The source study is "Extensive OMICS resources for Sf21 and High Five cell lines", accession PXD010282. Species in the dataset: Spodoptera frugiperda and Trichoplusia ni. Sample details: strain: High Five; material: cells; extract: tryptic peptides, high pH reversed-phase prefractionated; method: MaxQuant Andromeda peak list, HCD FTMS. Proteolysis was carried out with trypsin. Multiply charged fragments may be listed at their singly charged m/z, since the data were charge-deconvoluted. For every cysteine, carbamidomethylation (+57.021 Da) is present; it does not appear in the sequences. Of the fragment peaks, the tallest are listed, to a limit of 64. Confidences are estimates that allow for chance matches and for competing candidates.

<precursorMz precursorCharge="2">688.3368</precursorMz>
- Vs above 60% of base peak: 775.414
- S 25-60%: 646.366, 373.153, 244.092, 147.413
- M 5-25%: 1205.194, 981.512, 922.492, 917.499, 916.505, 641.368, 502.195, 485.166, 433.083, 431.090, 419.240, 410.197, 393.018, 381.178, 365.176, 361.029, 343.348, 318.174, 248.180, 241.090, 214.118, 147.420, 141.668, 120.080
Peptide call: [Gln->pyro-Glu]-QFNEVENIIMR
Assignment confidence: 99%
Mods: cyclisation to pyroglutamate on the N-terminus
Calculated mass: 1374.6602 Da
Precursor error: -0.8 ppm
Matched intensity: 47%
Cleavages seen: 5 of 10
Taxon: Trichoplusia ni
Peak annotations: [(120.080, "imm(F)"), (244.092, "internal NE"), (373.153, "b3"), (419.240, "y3"), (485.166, "b4-17"), (502.195, "b4"), (646.366, "y5"), (775.414, "y6")]